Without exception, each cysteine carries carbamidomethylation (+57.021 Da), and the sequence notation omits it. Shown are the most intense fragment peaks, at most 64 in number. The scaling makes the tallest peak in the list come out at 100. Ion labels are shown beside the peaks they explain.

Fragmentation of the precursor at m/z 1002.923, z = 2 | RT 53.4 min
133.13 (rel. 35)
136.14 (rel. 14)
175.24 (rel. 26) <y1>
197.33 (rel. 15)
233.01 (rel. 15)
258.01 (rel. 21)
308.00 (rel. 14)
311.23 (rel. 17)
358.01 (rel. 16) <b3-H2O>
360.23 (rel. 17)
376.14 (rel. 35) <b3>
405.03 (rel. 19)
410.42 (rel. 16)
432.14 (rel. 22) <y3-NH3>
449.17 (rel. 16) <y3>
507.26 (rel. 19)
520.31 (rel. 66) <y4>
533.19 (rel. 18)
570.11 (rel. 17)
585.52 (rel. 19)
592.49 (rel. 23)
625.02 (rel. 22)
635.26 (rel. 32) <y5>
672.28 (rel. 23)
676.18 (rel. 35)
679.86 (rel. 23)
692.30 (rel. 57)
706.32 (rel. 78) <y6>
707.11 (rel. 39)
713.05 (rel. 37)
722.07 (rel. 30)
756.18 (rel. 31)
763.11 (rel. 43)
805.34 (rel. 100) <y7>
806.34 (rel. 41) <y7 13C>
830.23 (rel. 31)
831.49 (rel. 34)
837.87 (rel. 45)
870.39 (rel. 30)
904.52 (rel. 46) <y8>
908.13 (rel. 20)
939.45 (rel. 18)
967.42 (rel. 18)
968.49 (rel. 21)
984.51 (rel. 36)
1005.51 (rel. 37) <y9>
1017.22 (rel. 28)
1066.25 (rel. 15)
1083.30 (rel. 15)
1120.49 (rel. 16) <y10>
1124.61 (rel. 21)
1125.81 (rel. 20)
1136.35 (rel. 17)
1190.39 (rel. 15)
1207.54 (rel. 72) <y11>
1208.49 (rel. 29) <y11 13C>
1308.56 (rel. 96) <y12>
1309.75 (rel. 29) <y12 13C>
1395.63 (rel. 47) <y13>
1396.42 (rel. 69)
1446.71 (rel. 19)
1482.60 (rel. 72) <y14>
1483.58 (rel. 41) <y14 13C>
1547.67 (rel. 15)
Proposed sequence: TNCFSSTSDTVVADACNR
Estimated confidence: very high
Modifications: only the fixed ones | Chemical formula: C78H125N25O33S2 | Matched intensity: 45% | Bond coverage: 14 of 17 | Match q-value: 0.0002 | Taxon: Danio rerio

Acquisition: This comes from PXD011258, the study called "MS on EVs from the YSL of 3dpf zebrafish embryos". Derived from Danio rerio. Sample conditions: material: extracellular vesicles. The digesting enzyme was trypsin. Mass spectrometer LTQ Orbitrap, fragmentation HCD. The fragment scans are low resolution (about ±0.5 m/z).